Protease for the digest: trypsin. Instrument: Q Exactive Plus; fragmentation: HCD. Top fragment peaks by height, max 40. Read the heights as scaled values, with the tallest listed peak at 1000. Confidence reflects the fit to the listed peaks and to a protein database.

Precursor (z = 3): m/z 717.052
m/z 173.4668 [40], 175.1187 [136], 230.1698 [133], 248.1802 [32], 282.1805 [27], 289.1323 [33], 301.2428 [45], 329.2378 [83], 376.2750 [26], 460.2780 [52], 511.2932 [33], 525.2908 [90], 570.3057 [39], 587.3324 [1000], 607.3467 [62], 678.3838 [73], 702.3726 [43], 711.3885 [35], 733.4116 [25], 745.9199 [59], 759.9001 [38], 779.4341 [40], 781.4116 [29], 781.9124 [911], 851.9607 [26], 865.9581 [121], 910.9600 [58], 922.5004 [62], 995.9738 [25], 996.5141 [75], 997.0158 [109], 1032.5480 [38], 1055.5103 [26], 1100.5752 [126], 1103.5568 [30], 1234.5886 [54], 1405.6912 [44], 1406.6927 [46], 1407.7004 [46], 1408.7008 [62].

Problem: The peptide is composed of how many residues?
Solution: It contains 17 residues.

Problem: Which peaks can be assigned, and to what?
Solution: y5 at 587.3324; b12^2+ at 781.9124; y1 at 175.1187; cleaved tag at 230.1698; y10 at 1100.5752; b14^2+ at 865.9581; b7^2+ at 525.2908; b1 at 329.2378; b4 at 678.3838; b15^2+ at 922.5004; b3 at 607.3467; y16^2+ at 910.9600; b2 at 460.2780; a1 at 301.2428; b5 at 779.4341; y5-17 at 570.3057; b7-17 at 1032.5480; y2-17 at 289.1323; internal PAL at 282.1805

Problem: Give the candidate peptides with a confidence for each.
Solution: (+229.16)-VMFATNRPSTLDPALMR (firm, 99%)

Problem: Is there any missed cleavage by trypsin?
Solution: No.

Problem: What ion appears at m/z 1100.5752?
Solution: m/z: 1100.5752 | Ion: y10 | Description: the last 10 residues (PSTLDPALMR), charge 1+